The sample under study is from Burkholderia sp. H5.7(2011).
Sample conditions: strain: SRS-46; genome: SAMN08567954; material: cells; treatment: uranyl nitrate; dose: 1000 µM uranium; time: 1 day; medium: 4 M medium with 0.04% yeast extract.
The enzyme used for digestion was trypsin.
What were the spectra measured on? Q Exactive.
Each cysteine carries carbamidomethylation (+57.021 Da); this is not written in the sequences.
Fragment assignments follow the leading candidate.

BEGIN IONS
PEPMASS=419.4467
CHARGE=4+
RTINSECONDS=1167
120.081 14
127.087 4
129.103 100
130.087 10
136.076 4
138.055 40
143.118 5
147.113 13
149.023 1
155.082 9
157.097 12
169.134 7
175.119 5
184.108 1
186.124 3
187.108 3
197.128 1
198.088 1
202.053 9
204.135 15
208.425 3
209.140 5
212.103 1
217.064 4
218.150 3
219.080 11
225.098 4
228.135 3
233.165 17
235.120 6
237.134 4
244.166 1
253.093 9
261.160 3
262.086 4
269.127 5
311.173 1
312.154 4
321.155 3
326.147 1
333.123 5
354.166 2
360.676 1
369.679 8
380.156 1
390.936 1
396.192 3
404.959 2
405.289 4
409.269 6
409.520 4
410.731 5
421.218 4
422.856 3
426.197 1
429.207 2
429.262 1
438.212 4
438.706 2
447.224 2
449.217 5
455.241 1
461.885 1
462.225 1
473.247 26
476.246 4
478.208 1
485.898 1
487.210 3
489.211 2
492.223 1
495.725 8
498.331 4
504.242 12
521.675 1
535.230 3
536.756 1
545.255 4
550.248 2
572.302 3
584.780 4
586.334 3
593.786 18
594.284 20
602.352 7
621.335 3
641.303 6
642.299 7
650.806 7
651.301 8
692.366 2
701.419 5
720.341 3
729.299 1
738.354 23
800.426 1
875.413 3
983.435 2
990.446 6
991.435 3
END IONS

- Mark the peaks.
  y1 +K (147.113); y2 +G (204.135); y5 +GGE (447.224); y6 +G (504.242); y7 +H (641.303); y7++ (321.155); y8 +P (738.354); y8++ (369.679); y9 +H (875.413); y9++ (438.212); y10 +D (990.446); y10++ (495.725); y11++ +V (545.255); y12++ +P (593.786); y12+++ (396.192); y13++ +N (650.806); b2 +GV (157.097); b3 +A (228.135); b5 +M(ox)N (489.211); y1-NH3 (130.087); y2-H2O (186.124); y2-NH3 (187.108); y5-H2O (429.207); y6-NH3 (487.210); y7-H2O++ (312.154); y8-H2O (720.341); y8-H2O++ (360.676); y12-H2O++ (584.780); y13-NH3++ (642.299); b4-CH4SO (311.173); b7-CH4SO (621.335); a2 (129.103); PV-CO internal (169.134); NP-CO internal (184.108); PV internal (197.128); NP internal (212.103); AM(ox) internal (219.080); DH-CO internal (225.098); HP internal (235.120); DH internal (253.093); M(ox)N internal (262.086); AM(ox)N internal (333.123); NPVD internal (426.197); PVDH internal (449.217); PHGGGE internal (535.230); y12++ 13C (594.284)

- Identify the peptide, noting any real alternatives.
  GVAM(ox)NPVDHPHGGGEGK
Match probability: 99%

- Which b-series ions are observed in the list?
  b2, b3 and b5.

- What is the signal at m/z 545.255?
  The signal at m/z 545.255 corresponds to y11++, namely the last 11 residues (VDHPHGGGEGK), charge 2+.